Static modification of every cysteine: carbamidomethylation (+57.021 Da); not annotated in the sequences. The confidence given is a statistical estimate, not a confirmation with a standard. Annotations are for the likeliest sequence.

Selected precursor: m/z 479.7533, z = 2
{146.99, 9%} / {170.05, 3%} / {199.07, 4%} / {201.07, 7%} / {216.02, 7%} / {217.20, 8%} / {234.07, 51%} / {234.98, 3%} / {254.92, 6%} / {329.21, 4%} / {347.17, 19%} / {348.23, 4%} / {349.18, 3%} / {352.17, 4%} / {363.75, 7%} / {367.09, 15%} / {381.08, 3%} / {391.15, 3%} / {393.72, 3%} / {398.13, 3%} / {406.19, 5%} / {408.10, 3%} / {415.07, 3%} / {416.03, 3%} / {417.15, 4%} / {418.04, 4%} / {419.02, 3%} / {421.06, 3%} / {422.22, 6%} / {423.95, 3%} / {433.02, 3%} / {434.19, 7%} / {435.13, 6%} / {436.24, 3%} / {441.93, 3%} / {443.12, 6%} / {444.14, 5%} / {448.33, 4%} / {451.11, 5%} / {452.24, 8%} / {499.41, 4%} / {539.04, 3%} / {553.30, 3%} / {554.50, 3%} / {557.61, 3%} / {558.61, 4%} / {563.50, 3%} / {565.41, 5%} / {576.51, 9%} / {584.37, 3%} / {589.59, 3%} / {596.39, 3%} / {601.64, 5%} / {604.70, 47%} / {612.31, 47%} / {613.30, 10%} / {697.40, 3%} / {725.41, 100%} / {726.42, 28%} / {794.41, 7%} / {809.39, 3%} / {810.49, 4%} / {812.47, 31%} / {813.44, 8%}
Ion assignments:
146.99  y1 +Q
234.07  y2 +S
347.17  y3 +I
352.17  b3 +DVH
612.31  b5 +FI
725.41  b6 +I
812.47  b7 +S
217.20  y2-NH3
329.21  y3-H2O
794.41  b7-H2O
697.40  a6
613.30  b5 isotope
813.44  b7 isotope
Best hit: DVHFIISQ
Conf.: confident, 99%
Next best: none close
Calculated mass: 957.4920 Da
Precursor mass error: +0.1 ppm
Matched intensity: 51%
Backbone bonds with an ion: 4 of 7
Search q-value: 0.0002

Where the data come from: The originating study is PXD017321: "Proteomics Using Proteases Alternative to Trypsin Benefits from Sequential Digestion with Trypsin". The sample derives from Schizosaccharomyces pombe OY26. Sample conditions: strain: oy26; material: whole cell lysate; extract: in-gel digest with AspN. Enzyme used for proteolysis: Asp-N. The instrument was LTQ Orbitrap Elite, and the fragmentation method was CID. Low-resolution MS/MS; allow 0.5 m/z on fragment masses.